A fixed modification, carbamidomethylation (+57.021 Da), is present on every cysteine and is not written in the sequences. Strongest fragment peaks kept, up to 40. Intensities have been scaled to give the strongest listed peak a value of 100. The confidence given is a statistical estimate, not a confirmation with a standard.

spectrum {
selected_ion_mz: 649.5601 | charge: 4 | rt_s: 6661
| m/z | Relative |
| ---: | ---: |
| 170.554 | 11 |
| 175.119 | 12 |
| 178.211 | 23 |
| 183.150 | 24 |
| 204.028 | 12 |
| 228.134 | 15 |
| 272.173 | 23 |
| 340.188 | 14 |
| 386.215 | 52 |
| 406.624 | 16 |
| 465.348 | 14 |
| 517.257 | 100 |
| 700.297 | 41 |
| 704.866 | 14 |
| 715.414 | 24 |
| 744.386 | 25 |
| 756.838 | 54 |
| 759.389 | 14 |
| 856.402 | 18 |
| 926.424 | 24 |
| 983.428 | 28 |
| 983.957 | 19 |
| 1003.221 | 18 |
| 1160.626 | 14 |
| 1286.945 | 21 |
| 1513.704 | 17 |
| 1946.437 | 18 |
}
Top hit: GMDMGAKVPDEHMIPIENLMNPR
How sure: 90%
Modified residues: none
Formula: C109H179N31O34S4
Bonds covered: 7 of 22
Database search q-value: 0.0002
Precursor neutral mass: 2594.211 Da
Peak identities: y1+ = 175.119 | int NL = 228.134 | y2+ = 272.173 | int PIE = 340.188 | y3+ = 386.215 | y4+ = 517.257 | b13++ = 700.297 | y6+ = 744.386 | b14++ = 756.838 | y7-NH3+ = 856.402 | b17++ = 926.424

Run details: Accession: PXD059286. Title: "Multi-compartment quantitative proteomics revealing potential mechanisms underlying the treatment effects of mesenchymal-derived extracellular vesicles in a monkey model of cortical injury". The sample material stems from Macaca mulatta. Sample details: material: depleted plasma; health: cortical injury of primary motor cortex; time: 14 days after injury (before second infusion). Proteolytic enzyme: trypsin. Precursors were fragmented using HCD; instrument: Orbitrap Fusion Lumos.